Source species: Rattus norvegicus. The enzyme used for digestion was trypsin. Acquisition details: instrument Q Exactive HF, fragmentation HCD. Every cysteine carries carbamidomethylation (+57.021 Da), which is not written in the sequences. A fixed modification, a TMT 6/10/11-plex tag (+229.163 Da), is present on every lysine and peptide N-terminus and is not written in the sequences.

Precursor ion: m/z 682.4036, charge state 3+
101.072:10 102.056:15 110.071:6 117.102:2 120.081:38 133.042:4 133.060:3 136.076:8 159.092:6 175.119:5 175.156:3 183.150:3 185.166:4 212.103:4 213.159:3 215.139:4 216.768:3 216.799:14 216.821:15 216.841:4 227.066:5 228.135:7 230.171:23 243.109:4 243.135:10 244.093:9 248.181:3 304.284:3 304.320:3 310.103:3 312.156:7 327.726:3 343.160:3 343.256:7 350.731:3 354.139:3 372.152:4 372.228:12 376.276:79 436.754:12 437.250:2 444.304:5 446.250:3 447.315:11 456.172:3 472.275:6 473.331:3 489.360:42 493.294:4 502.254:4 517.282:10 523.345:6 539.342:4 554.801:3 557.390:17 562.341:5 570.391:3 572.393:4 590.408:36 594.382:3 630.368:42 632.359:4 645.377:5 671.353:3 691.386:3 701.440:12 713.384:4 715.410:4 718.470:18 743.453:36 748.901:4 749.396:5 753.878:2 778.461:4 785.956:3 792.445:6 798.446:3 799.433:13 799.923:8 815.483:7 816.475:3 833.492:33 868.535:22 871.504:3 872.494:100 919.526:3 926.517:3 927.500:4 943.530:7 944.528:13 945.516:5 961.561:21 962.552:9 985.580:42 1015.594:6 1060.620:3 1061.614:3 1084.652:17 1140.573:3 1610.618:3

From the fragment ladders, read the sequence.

With m/z 682.4036 and charge 3+, the precursor has a neutral mass of 2044.189 Da.

Start at 19.018 (water plus a proton) and follow the y series from the C-terminus:
y1 376.276: +357.258 = K(+229.16)
y2 489.360: +113.084 = L/I
y3 590.408: +101.048 = T
y4 718.470: +128.062 = Q
y5 833.492: +115.022 = D
y6 961.561: +128.069 = Q
y7 1060.620: +99.059 = V
MH+ - last y ion: 984.58 = an unread stretch

Stepping through the b ions from the N-terminus, beginning from a proton (1.007):
b2 446.250: +445.243 = a gap that may be D + T, or E + S, after taking off the terminal +229.16 (this step gives no order)
b3 517.282: +71.032 = A
b4 630.368: +113.086 = L/I
b5 743.453: +113.085 = L/I
b6 872.494: +129.041 = E
b7 985.580: +113.086 = L/I
b8 1084.652: +99.072 = V

Partial sequence: {445.243}ALLELVQDQTLK. Each L may be isoleucine.

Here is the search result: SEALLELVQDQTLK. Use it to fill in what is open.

445.243 Da is (tmt)-SE, whose residues add up to 445.238.
Whole peptide: calculated 2044.182 Da, measured 2044.189.

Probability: 0.99
Ion assignments: {"101.072": "Imm-Q", "102.056": "Imm-E", "185.166": "LV-CO internal", "213.159": "LV internal", "215.139": "TL internal", "228.135": "VQ internal", "230.171": "intact tag", "243.135": "LE internal", "244.093": "QD internal", "343.160": "VQD internal", "350.731": "y4-H2O 2+", "372.152": "QDQ internal", "376.276": "y1", "446.250": "b2", "472.275": "y6-H2O 2+", "489.360": "y2", "517.282": "b3", "572.393": "y3-H2O", "590.408": "y3", "630.368": "b4", "701.440": "y4-NH3", "718.470": "y4", "743.453": "b5", "815.483": "y5-H2O", "816.475": "y5-NH3", "833.492": "y5", "872.494": "b6", "944.528": "y6-NH3", "961.561": "y6", "985.580": "b7", "1060.620": "y7", "1084.652": "b8"}